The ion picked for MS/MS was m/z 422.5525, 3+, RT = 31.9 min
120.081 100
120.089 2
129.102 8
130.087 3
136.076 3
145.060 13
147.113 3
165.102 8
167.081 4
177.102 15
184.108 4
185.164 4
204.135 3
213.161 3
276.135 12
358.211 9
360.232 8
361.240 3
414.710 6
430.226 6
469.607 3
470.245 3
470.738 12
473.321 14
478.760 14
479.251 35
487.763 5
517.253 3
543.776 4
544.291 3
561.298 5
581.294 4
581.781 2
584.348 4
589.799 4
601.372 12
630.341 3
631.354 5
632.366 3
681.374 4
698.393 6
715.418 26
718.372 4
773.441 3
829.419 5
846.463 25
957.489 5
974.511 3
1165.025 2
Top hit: SGFQMNQLRGK (very strong)
Calculated mass: 1264.6346 Da
Mass error: +0.8 ppm
Intensity explained: 71%
Cleavages seen: 10 of 10
Protein: Serotransferrin (TF, P02787)
Position in protein: 124-134
Precursor neutral mass: 1264.636 Da
Peak assignments:
| m/z | ion |
|---|---|
| 120.081 | F immonium |
| 129.102 | y1-H2O+ |
| 130.087 | y1-NH3+ |
| 145.060 | b2+ |
| 147.113 | y1+ |
| 204.135 | y2+ |
| 276.135 | internal-FQ |
| 358.211 | y6++ |
| 360.232 | y3+ |
| 473.321 | y4+ |
| 479.251 | y8-NH3++ |
| 487.763 | y8++ |
| 561.298 | y9++ |
| 581.294 | y10-NH3++ |
| 584.348 | y5-NH3+ |
| 589.799 | y10++ |
| 601.372 | y5+ |
| 698.393 | y6-NH3+ |
| 715.418 | y6+ |
| 829.419 | y7-NH3+ |
| 846.463 | y7+ |
| 957.489 | y8-NH3+ |
| 974.511 | y8+ |

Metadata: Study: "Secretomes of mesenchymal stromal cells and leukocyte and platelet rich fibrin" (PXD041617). The material is from Homo sapiens. Sample conditions: material: L-PRF conditioned medium; extract: conditioned medium, 3 kDa ultrafiltration. Proteolysis: trypsin. Fragment spectra were generated by HCD and measured on LTQ Orbitrap Elite.